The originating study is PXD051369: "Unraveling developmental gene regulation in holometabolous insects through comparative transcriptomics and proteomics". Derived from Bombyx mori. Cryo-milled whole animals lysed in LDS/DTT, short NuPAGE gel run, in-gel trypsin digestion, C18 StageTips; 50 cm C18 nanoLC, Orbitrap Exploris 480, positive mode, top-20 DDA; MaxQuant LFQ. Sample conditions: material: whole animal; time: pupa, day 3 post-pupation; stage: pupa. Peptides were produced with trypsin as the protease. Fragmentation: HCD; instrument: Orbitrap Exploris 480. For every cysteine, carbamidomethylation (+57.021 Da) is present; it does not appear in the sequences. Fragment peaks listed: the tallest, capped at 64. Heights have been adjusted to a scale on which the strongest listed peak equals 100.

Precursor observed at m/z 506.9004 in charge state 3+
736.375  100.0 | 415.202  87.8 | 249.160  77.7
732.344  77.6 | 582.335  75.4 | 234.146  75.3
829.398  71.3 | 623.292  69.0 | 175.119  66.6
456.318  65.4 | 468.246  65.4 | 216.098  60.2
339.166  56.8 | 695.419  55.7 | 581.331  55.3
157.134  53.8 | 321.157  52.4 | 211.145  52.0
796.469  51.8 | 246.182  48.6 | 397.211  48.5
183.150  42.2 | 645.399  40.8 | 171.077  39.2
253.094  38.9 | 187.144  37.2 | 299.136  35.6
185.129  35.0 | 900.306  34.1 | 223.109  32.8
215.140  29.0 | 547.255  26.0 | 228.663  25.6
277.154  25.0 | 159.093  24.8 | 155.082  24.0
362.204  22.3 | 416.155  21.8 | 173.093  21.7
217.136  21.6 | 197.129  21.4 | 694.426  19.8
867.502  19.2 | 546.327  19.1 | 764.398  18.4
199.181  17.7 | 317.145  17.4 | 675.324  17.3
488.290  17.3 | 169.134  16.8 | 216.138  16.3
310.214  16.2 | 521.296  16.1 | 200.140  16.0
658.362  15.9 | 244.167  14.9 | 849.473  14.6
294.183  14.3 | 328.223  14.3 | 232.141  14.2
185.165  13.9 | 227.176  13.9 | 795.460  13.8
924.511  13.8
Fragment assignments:
246.182  y(2)
456.318  y(4)
228.663  y(4) 2+
253.094  b(2)
416.155  b(3)
900.306  b(9)
Rank 1: DHYTDGN[-17.0265]GGYPIVK (confidence 0.35)